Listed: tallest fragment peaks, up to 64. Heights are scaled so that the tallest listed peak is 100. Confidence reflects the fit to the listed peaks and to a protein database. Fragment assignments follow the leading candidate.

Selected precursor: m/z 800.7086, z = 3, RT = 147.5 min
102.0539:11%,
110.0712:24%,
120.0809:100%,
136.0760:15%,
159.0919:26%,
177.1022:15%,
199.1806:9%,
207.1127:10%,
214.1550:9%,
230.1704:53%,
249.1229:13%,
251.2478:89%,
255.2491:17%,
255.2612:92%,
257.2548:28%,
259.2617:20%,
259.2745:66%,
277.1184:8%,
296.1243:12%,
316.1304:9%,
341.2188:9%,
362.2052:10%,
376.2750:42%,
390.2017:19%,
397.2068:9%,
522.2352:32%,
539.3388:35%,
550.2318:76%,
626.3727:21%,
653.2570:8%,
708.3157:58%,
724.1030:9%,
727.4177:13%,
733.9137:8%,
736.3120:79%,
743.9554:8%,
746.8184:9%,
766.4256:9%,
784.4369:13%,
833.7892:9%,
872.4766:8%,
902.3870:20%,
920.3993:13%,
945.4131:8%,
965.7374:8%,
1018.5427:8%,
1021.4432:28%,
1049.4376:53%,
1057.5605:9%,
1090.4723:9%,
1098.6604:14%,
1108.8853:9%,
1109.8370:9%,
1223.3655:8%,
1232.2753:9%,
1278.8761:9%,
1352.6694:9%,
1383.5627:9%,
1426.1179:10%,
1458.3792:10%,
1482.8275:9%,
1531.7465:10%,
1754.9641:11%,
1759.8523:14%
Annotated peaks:
y1: 376.2750
y2: 539.3388
y3: 626.3727
y4: 727.4177
y5: 784.4369
y7: 1018.5427
b1: 390.2017
b2: 550.2318
b3: 736.3120
b5: 920.3993
b6: 1049.4376
y5-H2O: 766.4256
y8-H2O: 1057.5605
b5-H2O: 902.3870
a1: 362.2052
a2: 522.2352
a3: 708.3157
a6: 1021.4432
internal-EF-CO: 249.1229
internal-EF: 277.1184
imm(E): 102.0539
imm(F): 120.0809
imm(Y): 136.0760
imm(W): 159.0919
intact tag: 230.1704
Proposed peptide: [+229.1629]-C[+57.0215]C[+57.0215]WPSEFEGFSGTSYK[+229.1629] 99%
Modifications: a TMT 6/10/11-plex tag on the N-terminus, carbamidomethylation on C1, carbamidomethylation on C2 and a TMT 6/10/11-plex tag on K16
Elemental formula: C102[13C]8H156N22[15N]2O32S2
Monoisotopic mass: 2399.0968 Da
Matched intensity: 54%
Cleavages seen: 11 of 15
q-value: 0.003
Neutral mass: 2399.104 Da

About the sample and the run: Sample origin: Mytilus galloprovincialis. Enzyme: trypsin. Instrument | LTQ Orbitrap Elite.